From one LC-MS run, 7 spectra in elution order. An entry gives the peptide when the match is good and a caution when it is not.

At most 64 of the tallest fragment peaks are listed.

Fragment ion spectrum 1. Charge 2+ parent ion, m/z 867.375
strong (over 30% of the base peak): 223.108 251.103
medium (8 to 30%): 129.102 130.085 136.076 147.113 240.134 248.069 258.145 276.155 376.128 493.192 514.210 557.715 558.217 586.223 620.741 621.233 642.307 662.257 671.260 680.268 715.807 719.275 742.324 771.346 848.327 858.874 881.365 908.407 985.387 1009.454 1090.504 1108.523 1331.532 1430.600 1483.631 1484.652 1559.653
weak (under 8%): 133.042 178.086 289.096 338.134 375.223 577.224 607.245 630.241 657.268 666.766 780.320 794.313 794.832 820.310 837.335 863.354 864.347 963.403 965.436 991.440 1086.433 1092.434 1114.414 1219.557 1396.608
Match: SYSC(cam)QVTHEGSTVEK with a sodium ion in place of a proton (+21.982 Da) (unlocalised)
Assignment confidence: highly likely, 90%
Other contenders: n/a
Observed mass: 1732.735 Da
Assigned peaks: 129.10 (y1-H2O), 130.09 (y1-NH3), 133.04 (immonium C(cam)), 136.08 (immonium Y), 147.11 (y1), 223.11 (a2), 248.07 (SC(cam) internal), 251.10 (b2), 258.15 (y2-H2O), 276.16 (y2), 289.10 (C(cam)Q internal), 338.13 (b3), 375.22 (y3), 376.13 (SC(cam)Q internal), 557.72 (b9(2+)), 558.22 (b9(2+) isotope), 577.22 (b10-H2O(2+)), 586.22 (b10(2+)), 620.74 (b11-H2O(2+)), 621.23 (b11-NH3(2+)), 671.26 (b12-H2O(2+)), 680.27 (b12(2+)), 742.32 (y13(2+)), 771.35 (y7), 794.31 (b14(2+)), 908.41 (y8), 963.40 (b8), 991.44 (y9-H2O), 1009.45 (y9), 1086.43 (a9), 1090.50 (y10-H2O), 1108.52 (y10), 1114.41 (b9), 1219.56 (y11-NH3), 1396.61 (y12), 1483.63 (y13)

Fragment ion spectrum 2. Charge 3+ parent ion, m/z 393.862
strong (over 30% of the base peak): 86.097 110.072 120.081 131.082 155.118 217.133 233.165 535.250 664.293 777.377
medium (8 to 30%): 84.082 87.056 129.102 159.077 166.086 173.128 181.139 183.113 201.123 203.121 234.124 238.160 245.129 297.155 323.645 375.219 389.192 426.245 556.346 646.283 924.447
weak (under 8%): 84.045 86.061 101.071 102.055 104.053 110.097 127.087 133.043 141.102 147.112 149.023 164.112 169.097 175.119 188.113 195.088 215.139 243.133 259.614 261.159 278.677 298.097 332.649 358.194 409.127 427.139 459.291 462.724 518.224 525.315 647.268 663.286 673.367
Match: SAPFIEC(cam)HGR(+6)
Assignment confidence: almost certain, 99%
Other contenders: n/a
Theoretical neutral mass: 1178.5598 Da | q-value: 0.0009 | Observed mass: 1178.564 Da
Assigned peaks: 84.05 (immonium E-H2O), 86.10 (immonium L/I), 102.06 (immonium E), 110.07 (immonium H), 120.08 (immonium F), 131.08 (a2), 133.04 (immonium C(cam)), 141.10 (AP-CO internal), 159.08 (b2), 164.11 (y1-NH3), 169.10 (AP internal), 181.14 (y1), 188.11 (y3(2+)), 195.09 (HG internal), 215.14 (IE-CO internal), 217.13 (PF-CO internal), 233.17 (FI-CO internal), 238.16 (y2), 243.13 (IE internal), 245.13 (PF internal), 259.61 (y4-NH3(2+)), 261.16 (FI internal), 298.10 (C(cam)H internal), 323.65 (y5-H2O(2+)), 332.65 (y5(2+)), 358.19 (y3-NH3), 375.22 (y3), 389.19 (y6(2+)), 409.13 (EC(cam)H-H2O internal), 427.14 (EC(cam)H internal), 462.72 (y7(2+)), 518.22 (y4-NH3), 535.25 (y4), 646.28 (y5-H2O), 647.27 (y5-NH3), 664.29 (y5), 777.38 (y6), 924.45 (y7)

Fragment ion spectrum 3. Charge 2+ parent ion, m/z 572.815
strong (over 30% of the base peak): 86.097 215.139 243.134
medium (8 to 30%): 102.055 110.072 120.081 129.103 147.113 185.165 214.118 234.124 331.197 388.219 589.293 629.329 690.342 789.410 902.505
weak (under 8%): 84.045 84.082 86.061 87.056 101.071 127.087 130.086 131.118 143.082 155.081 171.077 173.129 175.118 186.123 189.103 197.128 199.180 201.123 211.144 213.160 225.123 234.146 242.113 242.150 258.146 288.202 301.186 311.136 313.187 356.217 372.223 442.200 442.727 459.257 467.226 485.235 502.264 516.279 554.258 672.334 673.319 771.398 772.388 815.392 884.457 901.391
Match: LEIVTSNGPSK
Assignment confidence: almost certain, 99%
Other contenders: n/a
Theoretical neutral mass: 1143.6136 Da | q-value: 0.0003 | Observed mass: 1143.615 Da
Assigned peaks: 84.05 (immonium E-H2O), 84.08 (immonium K-NH3), 86.10 (immonium L/I), 87.06 (immonium N), 102.06 (immonium E), 127.09 (GP-CO internal), 129.10 (y1-H2O), 130.09 (y1-NH3), 147.11 (y1), 155.08 (GP internal), 173.13 (VT-CO internal), 185.17 (IV-CO internal), 201.12 (VT internal), 213.16 (IV internal), 215.14 (a2), 225.12 (b2-H2O), 234.15 (y2), 242.11 (GPS internal), 243.13 (b2), 313.19 (y3-H2O), 331.20 (y3), 356.22 (b3), 388.22 (y4), 485.24 (y5-NH3), 502.26 (y5), 589.29 (y6), 672.33 (y7-H2O), 673.32 (y7-NH3), 690.34 (y7), 771.40 (y8-H2O), 772.39 (y8-NH3), 789.41 (y8)

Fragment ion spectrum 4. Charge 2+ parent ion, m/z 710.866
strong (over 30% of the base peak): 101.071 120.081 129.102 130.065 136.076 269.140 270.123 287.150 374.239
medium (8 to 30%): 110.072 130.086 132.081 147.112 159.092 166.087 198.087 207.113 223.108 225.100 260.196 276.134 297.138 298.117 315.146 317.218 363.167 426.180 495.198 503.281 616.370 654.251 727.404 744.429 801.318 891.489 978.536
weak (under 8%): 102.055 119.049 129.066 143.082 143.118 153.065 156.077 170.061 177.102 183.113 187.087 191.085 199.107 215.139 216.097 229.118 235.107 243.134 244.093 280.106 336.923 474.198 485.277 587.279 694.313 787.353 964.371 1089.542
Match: QWQSFQLEGGLK
Assignment confidence: almost certain, 99%
Other contenders: n/a
Theoretical neutral mass: 1419.7147 Da | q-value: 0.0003 | Observed mass: 1419.717 Da
Assigned peaks: 101.07 (a1), 102.06 (immonium E), 120.08 (immonium F), 129.10 (y1-H2O), 130.09 (y1-NH3), 147.11 (y1), 159.09 (immonium W), 198.09 (QS-H2O internal), 207.11 (SF-CO internal), 215.14 (LE-CO internal), 216.10 (QS internal), 235.11 (SF internal), 243.13 (LE internal), 244.09 (EGG internal), 260.20 (y2), 276.13 (FQ internal), 287.15 (a2), 297.14 (b2-H2O), 298.12 (b2-NH3), 315.15 (b2), 317.22 (y3), 363.17 (QSF internal), 374.24 (y4), 426.18 (b3-NH3), 485.28 (y5-H2O), 503.28 (y5), 616.37 (y6), 727.40 (y7-NH3), 744.43 (y7), 787.35 (b6-H2O), 891.49 (y8), 978.54 (y9), 1089.54 (y10-NH3)

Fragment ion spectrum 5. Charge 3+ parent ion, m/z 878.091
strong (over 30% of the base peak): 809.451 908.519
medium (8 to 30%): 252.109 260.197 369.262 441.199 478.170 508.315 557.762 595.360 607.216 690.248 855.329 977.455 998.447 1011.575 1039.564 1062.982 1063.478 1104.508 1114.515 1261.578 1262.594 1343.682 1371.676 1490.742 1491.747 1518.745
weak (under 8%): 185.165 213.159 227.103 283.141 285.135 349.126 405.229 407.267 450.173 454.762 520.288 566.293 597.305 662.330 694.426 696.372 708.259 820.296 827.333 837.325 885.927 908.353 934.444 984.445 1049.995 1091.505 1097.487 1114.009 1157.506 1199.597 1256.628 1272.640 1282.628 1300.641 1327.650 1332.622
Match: LVRPEVDVMC(cam)TAFHD(-h2o)NEETFLK
Assignment confidence: about even, 60%
Other contenders: LVRPEVDVMC(cam)TAFHDNE(-h2o)ETFLK, less likely, 20%; LVRPEVDVMC(cam)TAFHDNEE(-h2o)TFLK, less likely, 5%
The site of the modification is ambiguous.
Observed mass: 2631.251 Da
Assigned peaks (first sequence): 185.17 (a2), 213.16 (b2), 227.10 (PE internal), 260.20 (y2), 285.14 (FH internal), 349.13 (HD(-h2o)N internal), 369.26 (b3), 405.23 (b7(2+)), 407.27 (y3), 441.20 (PEVD internal), 454.76 (b8(2+)), 478.17 (HD(-h2o)NE internal), 508.32 (y4), 520.29 (b9(2+)), 557.76 (y9(2+)), 595.36 (b5), 694.43 (b6), 809.45 (b7), 908.52 (b8), 977.46 (y8), 998.45 (b17(2+)), 1039.56 (b9), 1062.98 (b18(2+)), 1063.48 (b18(2+) isotope), 1097.49 (y9-NH3), 1104.51 (b19-H2O(2+)), 1114.52 (y9), 1199.60 (b10), 1261.58 (y10), 1272.64 (a11), 1282.63 (b11-H2O), 1300.64 (b11), 1332.62 (y11), 1343.68 (a12), 1371.68 (b12), 1490.74 (a13), 1491.75 (a13 isotope), 1518.75 (b13)

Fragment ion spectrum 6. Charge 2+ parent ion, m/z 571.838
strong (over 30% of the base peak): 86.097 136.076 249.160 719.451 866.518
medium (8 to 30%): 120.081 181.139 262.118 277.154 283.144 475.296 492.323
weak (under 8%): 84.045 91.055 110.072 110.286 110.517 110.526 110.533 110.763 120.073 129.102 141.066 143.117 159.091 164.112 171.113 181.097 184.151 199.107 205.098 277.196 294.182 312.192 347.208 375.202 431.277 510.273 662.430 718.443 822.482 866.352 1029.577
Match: IYFGGLPTLR(+6)
Assignment confidence: almost certain, 99%
Other contenders: n/a
Theoretical neutral mass: 1141.6591 Da | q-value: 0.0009 | Observed mass: 1141.661 Da
Assigned peaks: 86.10 (immonium L/I), 120.08 (immonium F), 136.08 (immonium Y), 143.12 (GL-CO internal), 164.11 (y1-NH3), 171.11 (GL internal), 181.10 (PT-H2O internal), 181.14 (y1), 199.11 (PT internal), 205.10 (FG internal), 249.16 (a2), 262.12 (FGG internal), 277.15 (b2), 277.20 (y2-NH3), 294.18 (LPT-H2O internal), 312.19 (LPT internal), 375.20 (FGGL internal), 475.30 (y4-NH3), 492.32 (y4), 662.43 (y6), 719.45 (y7), 866.52 (y8), 1029.58 (y9)

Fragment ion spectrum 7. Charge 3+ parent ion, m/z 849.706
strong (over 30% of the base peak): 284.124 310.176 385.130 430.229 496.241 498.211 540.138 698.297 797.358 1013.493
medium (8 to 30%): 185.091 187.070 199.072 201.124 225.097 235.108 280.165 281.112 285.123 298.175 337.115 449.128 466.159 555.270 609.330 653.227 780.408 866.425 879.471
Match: SHC(cam)IAEVENDEM(ox)PADLPSLAADF
Assignment confidence: about even, 55%
Other contenders: SHC(cam)IAEVENDEMP(ox)ADLPSLAADF, less likely, 15%; SHC(cam)IAEVENDEMPADLP(ox)SLAADF, less likely, 15%
The site of the modification is ambiguous.
Observed mass: 2546.096 Da
Assigned peaks (first sequence): 225.10 (b2), 280.17 (LPS-H2O internal), 281.11 (y2), 284.12 (PAD internal), 298.18 (LPS internal), 385.13 (b3), 498.21 (b4), 797.36 (b7)

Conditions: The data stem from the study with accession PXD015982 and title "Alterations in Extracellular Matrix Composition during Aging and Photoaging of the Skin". In terms of species, the sample is from Homo sapiens. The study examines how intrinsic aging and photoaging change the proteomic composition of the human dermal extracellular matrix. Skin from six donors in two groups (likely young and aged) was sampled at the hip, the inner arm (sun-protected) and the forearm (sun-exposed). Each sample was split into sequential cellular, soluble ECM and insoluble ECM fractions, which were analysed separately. Conditions of this sample: material: skin, inner arm (sun-protected); extract: cellular fraction (NaCl/CHAPS). Proteins were proteolysed with trypsin. The spectra were recorded on LTQ Orbitrap Velos.